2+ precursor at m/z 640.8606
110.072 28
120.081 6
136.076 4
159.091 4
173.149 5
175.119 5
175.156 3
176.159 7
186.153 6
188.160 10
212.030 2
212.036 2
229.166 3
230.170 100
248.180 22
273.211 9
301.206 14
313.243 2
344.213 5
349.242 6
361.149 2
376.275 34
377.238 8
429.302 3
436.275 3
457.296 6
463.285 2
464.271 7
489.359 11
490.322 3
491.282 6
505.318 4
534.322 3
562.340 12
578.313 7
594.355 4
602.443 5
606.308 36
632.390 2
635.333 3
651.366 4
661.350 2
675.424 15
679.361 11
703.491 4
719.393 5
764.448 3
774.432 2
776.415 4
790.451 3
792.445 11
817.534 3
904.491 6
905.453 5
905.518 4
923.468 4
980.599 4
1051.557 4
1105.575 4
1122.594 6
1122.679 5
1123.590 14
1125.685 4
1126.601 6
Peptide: (+229.16)-FNDLGEK(+229.16)
Probability: 99%
Alternative assignments: n/a
Calculated monoisotopic mass: 1279.7178 Da | Error: -8.7 ppm | Explained intensity: 48% | Cleavages seen: 6 of 6 | Protein match: Albumin (ALB, P35747) | Protein positions: 35-41 | Residues whose order the peaks leave open: none
Assignments:
376.275 y1
505.318 y2
562.340 y3
675.424 y4
790.451 y5
904.491 y6
377.238 b1
491.282 b2
606.308 b3
719.393 b4
776.415 b5
905.453 b6
349.242 a1
463.285 a2
578.313 a3
120.081 Imm-F
230.170 intact tag
Further peaks fit a co-eluting peptide: (+229.16)-AYNTLIK(+229.16) (2+, m/z 640.90): b2 464.271, y2 489.359, y3 602.443, b4 679.361, y4 703.491, b5 792.445, y5 817.534, y6 980.599

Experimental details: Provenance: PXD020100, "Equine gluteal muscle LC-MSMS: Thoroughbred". Material from Equus caballus was analysed. The sample: strain: Thoroughbred; material: gluteus medius muscle; mixed groups: 5 RER-susceptible and 5 control horses in one TMT11 multiplex. The digestion used trypsin. Acquired on Q Exactive HF.